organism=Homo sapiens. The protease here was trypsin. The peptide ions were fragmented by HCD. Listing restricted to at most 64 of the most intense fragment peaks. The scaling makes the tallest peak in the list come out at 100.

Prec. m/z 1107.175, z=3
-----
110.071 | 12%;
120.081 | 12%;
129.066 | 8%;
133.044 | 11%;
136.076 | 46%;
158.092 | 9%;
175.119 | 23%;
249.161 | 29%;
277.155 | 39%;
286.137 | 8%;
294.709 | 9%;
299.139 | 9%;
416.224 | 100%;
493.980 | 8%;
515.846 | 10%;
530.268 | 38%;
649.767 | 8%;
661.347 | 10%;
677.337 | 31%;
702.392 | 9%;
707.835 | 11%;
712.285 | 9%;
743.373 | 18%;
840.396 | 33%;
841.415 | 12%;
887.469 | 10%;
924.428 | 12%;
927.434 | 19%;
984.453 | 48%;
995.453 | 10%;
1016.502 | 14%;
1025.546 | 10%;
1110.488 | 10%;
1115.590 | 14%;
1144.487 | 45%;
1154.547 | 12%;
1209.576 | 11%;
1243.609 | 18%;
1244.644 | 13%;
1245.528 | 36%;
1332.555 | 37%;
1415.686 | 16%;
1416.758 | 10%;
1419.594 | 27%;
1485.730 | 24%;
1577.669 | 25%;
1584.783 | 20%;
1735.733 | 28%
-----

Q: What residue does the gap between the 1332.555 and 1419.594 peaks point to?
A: The residue mass of serine (S) is 87.032, which matches the gap of 87.039.

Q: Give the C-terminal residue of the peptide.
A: Arginine (R).

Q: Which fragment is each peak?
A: 175.119 y1 +R, 416.224 y4 +PGS, 530.268 y5 +N, 677.337 y6 +F, 840.396 y7 +Y, 927.434 y8 +S, 984.453 y9 +G, 1144.487 y10 +C(cam), 1245.528 y11 +T, 1332.555 y12 +S, 1419.594 y13 +S, 1577.669 y15 +GT, 1735.733 y17 +SA, 277.155 b2 +IY, 661.347 b6, 1025.546 b9 +INH, 1243.609 b11 +MS, 707.835 b13(2+) +GN, 1485.730 b14 +A, 743.373 b14(2+), 1584.783 b15 +V, 158.092 y1-NH3, 249.161 a2, 129.066 internal-AG, 110.071 imm(H), 120.081 imm(F), 133.044 imm(C(cam)), 136.076 imm(Y)

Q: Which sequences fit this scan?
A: IYVDAVINHMSGNAVSAGTSSTC(cam)GSYFNPGSR
Confidence in the match: high, 99%
Lower-ranked matches: -

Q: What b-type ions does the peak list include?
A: b2, b6, b9, b11, b13, b14 and b15.

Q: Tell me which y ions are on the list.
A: y1, y4, y5, y6, y7, y8, y9, y10, y11, y12, y13, y15 and y17.

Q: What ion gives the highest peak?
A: The signal at m/z 416.224 is annotated y4: the last 4 residues (PGSR), charge 1+.